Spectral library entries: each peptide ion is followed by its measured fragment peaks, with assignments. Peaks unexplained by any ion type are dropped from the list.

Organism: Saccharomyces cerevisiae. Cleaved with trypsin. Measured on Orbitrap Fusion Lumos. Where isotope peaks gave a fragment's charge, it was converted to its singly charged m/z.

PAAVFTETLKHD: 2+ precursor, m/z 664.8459
240.134 935 b3
242.149 54 int(AAV)
271.104 507 y2
311.208 389 a4
339.203 309 b4
348.192 188 int(VFT)
399.198 162 y3
419.229 315 int(AVFT)
458.277 72 a5
486.272 82 b5
512.284 56 y4
613.332 129 y5
616.319 108 y11^2
655.842 56 prec-18^2
742.372 104 y6
843.421 342 y7
972.477 140 y8-18
990.489 999 y8
1089.557 209 y9
1160.595 283 y10
1231.632 191 y11
Confidence in the match: very high, 99%